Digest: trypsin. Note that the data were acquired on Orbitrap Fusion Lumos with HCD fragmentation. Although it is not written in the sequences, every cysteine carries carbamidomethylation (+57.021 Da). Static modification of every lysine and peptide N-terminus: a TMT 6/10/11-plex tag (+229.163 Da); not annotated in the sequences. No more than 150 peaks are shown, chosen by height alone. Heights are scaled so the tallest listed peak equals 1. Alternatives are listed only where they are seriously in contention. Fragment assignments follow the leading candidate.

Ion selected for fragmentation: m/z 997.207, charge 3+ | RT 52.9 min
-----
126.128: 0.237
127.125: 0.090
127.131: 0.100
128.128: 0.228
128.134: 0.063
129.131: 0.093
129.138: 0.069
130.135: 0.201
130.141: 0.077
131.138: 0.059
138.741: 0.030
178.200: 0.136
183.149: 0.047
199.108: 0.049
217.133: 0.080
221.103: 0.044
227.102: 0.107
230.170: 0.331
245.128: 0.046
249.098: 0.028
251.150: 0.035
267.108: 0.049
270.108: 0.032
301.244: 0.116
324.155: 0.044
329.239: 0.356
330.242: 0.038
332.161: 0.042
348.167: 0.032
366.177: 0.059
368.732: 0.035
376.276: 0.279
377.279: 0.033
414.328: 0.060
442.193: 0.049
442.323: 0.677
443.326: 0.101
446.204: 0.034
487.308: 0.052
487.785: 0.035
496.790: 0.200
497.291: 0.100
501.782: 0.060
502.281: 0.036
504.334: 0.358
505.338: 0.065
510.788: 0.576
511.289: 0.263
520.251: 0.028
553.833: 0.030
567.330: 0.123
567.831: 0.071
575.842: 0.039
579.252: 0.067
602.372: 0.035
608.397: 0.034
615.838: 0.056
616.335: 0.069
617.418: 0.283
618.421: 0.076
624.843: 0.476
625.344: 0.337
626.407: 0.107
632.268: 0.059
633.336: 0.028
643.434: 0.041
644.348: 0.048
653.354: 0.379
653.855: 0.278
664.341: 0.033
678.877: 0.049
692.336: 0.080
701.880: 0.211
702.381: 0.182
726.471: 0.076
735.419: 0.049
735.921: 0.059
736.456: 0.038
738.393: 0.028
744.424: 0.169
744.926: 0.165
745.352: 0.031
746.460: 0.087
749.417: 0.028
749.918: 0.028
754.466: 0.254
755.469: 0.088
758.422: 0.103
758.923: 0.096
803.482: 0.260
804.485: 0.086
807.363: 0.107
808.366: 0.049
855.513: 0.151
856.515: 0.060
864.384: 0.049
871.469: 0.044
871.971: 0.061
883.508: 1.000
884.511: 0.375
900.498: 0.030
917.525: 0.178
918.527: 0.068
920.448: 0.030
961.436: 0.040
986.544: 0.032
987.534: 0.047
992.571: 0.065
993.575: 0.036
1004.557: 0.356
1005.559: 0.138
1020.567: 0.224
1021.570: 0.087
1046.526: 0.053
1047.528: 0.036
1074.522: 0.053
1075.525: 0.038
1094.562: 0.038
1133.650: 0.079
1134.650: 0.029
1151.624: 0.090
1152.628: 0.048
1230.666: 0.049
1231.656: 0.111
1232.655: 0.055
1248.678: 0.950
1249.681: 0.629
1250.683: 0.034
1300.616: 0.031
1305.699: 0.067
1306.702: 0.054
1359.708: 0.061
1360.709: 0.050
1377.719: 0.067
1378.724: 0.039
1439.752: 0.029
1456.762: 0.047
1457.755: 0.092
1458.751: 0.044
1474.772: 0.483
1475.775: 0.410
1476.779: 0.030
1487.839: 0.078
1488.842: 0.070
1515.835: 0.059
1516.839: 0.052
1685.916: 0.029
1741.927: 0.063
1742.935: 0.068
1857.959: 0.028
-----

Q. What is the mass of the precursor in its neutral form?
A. Neutral mass = 3 × (m/z − 1.00728) = 2988.599 Da.

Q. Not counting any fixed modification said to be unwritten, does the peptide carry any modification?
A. None.

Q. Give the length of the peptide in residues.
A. Number of residues: 23.

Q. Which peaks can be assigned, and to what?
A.
ion	m/z
y1	376.276
y2	504.334
y3	617.418
y4	746.460
y5	803.482
y6	917.525
y7	1004.557
y8	1151.624
y10	1377.719
y11	1474.772
b1	329.239
b2	442.323
b4	626.407
b5	754.466
b6	883.508
b7	1020.567
b7^2	510.788
b8	1133.650
b8^2	567.330
b9	1248.678
b9^2	624.843
b10	1305.699
b10^2	653.354
b11^2	701.880
b12	1515.835
b12^2	758.422
b14	1741.927
b14^2	871.469
y2-NH3	487.308
y6-NH3	900.498
y7-H2O	986.544
y7-NH3	987.534
y10-H2O	1359.708
y11-H2O	1456.762
y11-NH3	1457.755
b4-H2O	608.397
b5-H2O	736.456
b7-H2O^2	501.782
b9-H2O	1230.666
b9-NH3	1231.656
b9-H2O^2	615.838
b9-NH3^2	616.335
b10-H2O^2	644.348
b12-H2O^2	749.417
a1	301.244
a2	414.328
a5	726.471
a6	855.513
a7	992.571
a12	1487.839
int PE-CO	199.108
int PF-CO	217.133
int PE	227.102
int PF	245.128
int EH-H2O	249.098
int HL	251.150
int EH	267.108
int DGP	270.108
int PEP	324.155
int PFS	332.161
int HLD	366.177
int PSQE	442.193
int PFSN	446.204
int PSQEH	579.252
int PFSNGE	632.268
int PSQEHL	692.336
cleaved tag	230.170
tag reporter	126.128
tag reporter	127.125
tag reporter	127.131
tag reporter	128.128
tag reporter	128.134
tag reporter	129.131
tag reporter	129.138
tag reporter	130.135
tag reporter	130.141
tag reporter	131.138
b1 M+1	330.242
y1 M+1	377.279
b2 M+1	443.326
b7-H2O^2 M+1	502.281
y2 M+1	505.338
b7^2 M+1	511.289
b8^2 M+1	567.831
y3 M+1	618.421
b9^2 M+1	625.344
b10^2 M+1	653.855
b11^2 M+1	702.381
b12-H2O^2 M+1	749.918
b5 M+1	755.469
b12^2 M+1	758.923
y5 M+1	804.485
a6 M+1	856.515
b14^2 M+1	871.971
b6 M+1	884.511
y6 M+1	918.527
a7 M+1	993.575
y7 M+1	1005.559
b7 M+1	1021.570
b8 M+1	1134.650
y8 M+1	1152.628
b9-NH3 M+1	1232.655
b9 M+1	1249.681
b9 M+2	1250.683
b10 M+1	1306.702
y10-H2O M+1	1360.709
y10 M+1	1378.724
y11-NH3 M+1	1458.751
y11 M+1	1475.775
y11 M+2	1476.779
a12 M+1	1488.842
b12 M+1	1516.839
b14 M+1	1742.935

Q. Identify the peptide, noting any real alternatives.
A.
* VIPSQEHLDGPLPEPFSNGEIQK, probability 0.99

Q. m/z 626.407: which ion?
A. At m/z 626.407: b4, corresponding to the first 4 residues (VIPS), charge 1+.